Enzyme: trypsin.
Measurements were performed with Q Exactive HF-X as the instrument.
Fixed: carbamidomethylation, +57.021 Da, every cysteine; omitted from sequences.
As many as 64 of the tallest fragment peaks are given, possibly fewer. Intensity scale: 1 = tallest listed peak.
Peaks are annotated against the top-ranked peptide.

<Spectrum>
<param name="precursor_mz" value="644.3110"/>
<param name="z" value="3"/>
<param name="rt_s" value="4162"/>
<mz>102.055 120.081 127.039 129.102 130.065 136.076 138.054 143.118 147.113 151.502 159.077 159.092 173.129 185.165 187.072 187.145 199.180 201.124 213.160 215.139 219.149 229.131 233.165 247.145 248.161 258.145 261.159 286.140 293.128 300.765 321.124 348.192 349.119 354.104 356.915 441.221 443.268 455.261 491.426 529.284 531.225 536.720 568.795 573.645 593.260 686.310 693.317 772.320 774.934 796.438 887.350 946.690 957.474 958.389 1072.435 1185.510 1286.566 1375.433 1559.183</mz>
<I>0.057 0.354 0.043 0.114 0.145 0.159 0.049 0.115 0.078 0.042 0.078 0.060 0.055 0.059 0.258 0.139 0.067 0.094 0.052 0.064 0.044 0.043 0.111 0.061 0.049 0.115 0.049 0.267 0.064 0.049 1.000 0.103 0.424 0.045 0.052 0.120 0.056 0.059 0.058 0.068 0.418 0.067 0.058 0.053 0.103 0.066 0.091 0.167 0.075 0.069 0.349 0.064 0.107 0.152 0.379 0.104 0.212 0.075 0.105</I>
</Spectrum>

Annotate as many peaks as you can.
{"441.221": "y(3)", "772.320": "y(6)", "887.350": "y(7)", "958.389": "y(8)", "1072.435": "y(9)", "536.720": "y(9) 2+", "1185.510": "y(10)", "593.260": "y(10) 2+", "1286.566": "y(11)", "693.317": "y(12) 2+", "187.072": "b(2)", "286.140": "b(3)", "159.077": "a(2)", "258.145": "a(3)", "348.192": "internal-FVT", "102.055": "imm E", "120.081": "imm F"}

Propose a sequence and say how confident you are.
GEVLFVTINADESDHER
How sure: 0.99

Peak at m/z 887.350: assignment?
Identity of m/z 887.350: y(7) - the last 7 residues (DESDHER), charge 1+.